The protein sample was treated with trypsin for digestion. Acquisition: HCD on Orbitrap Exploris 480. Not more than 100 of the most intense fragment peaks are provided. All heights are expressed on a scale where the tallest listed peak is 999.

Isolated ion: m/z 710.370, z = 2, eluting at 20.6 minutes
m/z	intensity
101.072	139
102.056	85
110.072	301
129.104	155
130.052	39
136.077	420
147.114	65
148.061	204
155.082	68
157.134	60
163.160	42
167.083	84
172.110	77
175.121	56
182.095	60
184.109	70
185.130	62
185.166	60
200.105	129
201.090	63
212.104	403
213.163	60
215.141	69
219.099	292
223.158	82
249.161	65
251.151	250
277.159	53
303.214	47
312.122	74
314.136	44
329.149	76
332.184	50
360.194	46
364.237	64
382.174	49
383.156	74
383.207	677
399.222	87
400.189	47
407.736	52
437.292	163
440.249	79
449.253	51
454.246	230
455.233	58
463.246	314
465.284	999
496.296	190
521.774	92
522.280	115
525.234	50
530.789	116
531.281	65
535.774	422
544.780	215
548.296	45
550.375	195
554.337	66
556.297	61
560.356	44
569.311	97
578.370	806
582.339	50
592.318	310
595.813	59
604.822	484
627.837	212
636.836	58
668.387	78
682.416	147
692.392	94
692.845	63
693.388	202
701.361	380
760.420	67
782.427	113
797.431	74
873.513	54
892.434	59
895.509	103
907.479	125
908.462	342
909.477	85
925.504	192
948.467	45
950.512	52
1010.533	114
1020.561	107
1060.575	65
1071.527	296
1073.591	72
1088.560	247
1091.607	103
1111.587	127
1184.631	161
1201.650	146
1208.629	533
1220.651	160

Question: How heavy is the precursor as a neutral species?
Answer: The value is 1418.725 Da, the product of (m/z − 1.00728) and 2.

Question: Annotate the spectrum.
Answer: 148.061 [y1], 219.099 [y2], 332.184 [y3], 907.479 [y7], 1020.561 [y8], 1091.607 [y9], 1220.651 [y10], 200.105 [b2], 329.149 [b3], 400.189 [b4], 797.431 [b7], 399.222 [b7(2+)], 925.504 [b8], 463.246 [b8(2+)], 1088.560 [b9], 544.780 [b9(2+)], 1201.650 [b10], 636.836 [b11(2+)], 130.052 [y1-H2O], 201.090 [y2-H2O], 1073.591 [y9-H2O], 182.095 [b2-H2O], 312.122 [b3-NH3], 382.174 [b4-H2O], 383.156 [b4-NH3], 908.462 [b8-NH3], 454.246 [b8-H2O(2+)], 1071.527 [b9-NH3], 535.774 [b9-H2O(2+)], 1184.631 [b10-NH3], 592.318 [b10-H2O(2+)], 627.837 [b11-H2O(2+)], 101.072 [a1], 172.110 [a2], 701.361 [p-H2O(2+)], 102.056 [immonium E], 136.077 [immonium Y]

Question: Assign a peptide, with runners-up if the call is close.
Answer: QAEALRQQYLAE
Confidence: very high

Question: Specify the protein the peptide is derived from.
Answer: ATP synthase subunit b (atpF, A0A1M6HP03, Desulfofundulus thermosubterraneus), residues 56 to 67.

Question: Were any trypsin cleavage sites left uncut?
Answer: The missed-cleavage count is 1, with no cut after R6.

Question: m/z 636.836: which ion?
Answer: Assignment for m/z 636.836: b11(2+), i.e. the first 11 residues (QAEALRQQYLA), charge 2+.